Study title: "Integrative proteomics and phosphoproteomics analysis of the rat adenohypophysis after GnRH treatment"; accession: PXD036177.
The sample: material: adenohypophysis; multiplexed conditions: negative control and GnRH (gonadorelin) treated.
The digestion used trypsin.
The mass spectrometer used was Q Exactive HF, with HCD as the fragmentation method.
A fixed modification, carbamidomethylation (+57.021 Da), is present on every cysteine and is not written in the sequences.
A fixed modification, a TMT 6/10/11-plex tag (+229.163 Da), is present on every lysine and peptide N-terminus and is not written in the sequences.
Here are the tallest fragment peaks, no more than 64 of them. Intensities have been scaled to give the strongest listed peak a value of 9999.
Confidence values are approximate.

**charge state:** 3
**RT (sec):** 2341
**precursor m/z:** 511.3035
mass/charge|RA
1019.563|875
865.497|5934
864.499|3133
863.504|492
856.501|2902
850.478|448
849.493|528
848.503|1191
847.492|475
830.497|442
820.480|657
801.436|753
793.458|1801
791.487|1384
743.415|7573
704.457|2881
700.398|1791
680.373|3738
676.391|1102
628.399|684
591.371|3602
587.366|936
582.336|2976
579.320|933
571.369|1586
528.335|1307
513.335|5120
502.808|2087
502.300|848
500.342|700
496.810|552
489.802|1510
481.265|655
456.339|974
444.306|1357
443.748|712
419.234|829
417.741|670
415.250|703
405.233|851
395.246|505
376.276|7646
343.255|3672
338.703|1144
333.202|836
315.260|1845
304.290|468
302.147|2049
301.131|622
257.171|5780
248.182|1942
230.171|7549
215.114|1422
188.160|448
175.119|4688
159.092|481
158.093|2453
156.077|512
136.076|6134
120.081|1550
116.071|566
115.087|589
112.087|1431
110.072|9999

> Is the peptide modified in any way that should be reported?
No, nothing to report.

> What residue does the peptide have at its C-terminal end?
Lysine, i.e. K.

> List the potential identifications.
1) ILDGDLYHK - 99%

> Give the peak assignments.
110.072 [imm. H], 376.276 [y1], 743.415 [b5], 230.171 [intact tag], 136.076 [imm. Y], 257.171 [y2^2+], 513.335 [y2], 343.255 [b1], 856.501 [b6], 315.260 [a1], 571.369 [b3], 338.703 [y3^2+], 456.339 [b2], 1019.563 [b7], 481.265 [y6^2+], 301.131 [internal YH], 395.246 [y4^2+]